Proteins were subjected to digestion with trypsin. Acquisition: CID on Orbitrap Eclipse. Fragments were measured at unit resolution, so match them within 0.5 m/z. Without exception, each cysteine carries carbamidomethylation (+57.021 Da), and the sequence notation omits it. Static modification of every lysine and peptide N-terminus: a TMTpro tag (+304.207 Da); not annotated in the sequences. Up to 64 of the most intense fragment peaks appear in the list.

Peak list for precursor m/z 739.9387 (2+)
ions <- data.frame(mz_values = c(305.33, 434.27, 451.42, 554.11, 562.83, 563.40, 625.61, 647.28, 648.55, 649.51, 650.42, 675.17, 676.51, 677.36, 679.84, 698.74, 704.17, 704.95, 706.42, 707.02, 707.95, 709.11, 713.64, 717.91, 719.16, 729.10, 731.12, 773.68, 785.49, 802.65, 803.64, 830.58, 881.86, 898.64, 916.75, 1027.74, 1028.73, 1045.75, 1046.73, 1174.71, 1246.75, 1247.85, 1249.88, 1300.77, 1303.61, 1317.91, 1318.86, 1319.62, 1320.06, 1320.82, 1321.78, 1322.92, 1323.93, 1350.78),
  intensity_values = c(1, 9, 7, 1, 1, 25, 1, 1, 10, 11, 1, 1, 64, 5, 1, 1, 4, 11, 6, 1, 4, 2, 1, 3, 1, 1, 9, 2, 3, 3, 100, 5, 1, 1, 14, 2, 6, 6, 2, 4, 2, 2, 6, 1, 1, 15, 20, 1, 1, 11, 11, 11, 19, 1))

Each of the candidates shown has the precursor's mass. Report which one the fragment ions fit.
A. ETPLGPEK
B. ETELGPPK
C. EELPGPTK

Chosen: C (EELPGPTK). b and y ions that find a matching peak: 6 for A, 4 for B and 12 for C.

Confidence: almost certain
Fragment assignments:
- 434.27: b1
- 451.42: y1
- 563.40: b2
- 648.55: a3
- 649.51: y3
- 650.42: y3 13C
- 676.51: b3
- 677.36: b3 13C
- 706.42: y4
- 731.12: prec-H2O++
- 773.68: b4
- 785.49: y5-H2O
- 802.65: a5
- 803.64: y5
- 830.58: b5
- 916.75: y6
- 1027.74: y7-H2O
- 1045.75: y7
- 1046.73: y7 13C